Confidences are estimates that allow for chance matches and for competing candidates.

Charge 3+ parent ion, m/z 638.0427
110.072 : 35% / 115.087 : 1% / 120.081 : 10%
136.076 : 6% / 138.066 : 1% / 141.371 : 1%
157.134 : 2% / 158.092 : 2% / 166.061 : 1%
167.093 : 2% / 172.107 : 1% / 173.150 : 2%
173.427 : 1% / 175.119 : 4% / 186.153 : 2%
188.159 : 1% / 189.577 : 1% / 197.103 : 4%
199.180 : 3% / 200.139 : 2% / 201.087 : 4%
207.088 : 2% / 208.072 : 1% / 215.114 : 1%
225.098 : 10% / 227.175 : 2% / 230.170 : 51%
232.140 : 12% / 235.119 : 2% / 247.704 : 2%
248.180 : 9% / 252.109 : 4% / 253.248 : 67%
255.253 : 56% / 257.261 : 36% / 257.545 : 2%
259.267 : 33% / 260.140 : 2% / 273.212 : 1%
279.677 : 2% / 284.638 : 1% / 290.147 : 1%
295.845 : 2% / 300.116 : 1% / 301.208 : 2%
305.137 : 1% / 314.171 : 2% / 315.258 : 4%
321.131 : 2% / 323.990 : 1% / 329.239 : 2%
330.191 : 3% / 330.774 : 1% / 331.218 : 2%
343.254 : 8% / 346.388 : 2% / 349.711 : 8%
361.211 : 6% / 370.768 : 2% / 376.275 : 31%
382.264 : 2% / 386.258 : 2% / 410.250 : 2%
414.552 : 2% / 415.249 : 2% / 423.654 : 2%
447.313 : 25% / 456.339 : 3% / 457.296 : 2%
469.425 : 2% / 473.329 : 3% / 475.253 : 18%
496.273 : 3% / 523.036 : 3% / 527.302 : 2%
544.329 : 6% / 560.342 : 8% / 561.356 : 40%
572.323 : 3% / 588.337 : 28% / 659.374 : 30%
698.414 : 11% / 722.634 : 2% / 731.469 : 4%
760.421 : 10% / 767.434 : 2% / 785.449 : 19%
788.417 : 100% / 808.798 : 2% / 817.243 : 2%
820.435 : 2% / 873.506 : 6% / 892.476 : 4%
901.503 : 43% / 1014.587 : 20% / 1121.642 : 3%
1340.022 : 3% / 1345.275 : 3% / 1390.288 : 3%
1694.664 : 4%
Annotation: imm H (110.072), int. SH-CO (197.103), int. IL-CO (199.180), int. AE (201.087), int. SH-H2O (207.088), int. SH (225.098), int. IL (227.175), whole tag (230.170), int. HN (252.109), int. IAE (314.171), y4^2+ (349.711), b1 (361.211), y1 (376.275), y2 (447.313), b2 (475.253), y3-NH3 (544.329), a3 (560.342), y3 (561.356), b3 (588.337), b4 (659.374), y4 (698.414), a5 (760.421), y5-H2O (767.434), y5 (785.449), b5 (788.417), a6 (873.506), b6 (901.503), b7 (1014.587)
Peptide call: [+229.1629]-MNIAEILISHNAK[+229.1629] - high
Calculated mass: 1911.1017 Da; Bonds covered: 12 of 12; Measured neutral mass: 1911.106 Da

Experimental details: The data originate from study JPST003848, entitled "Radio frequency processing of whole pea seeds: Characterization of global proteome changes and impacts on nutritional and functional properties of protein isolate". Source organism: Lathyrus oleraceus subsp. oleraceus. The sample: material: seed protein isolate. The proteins had been digested by trypsin. The data come from Q Exactive.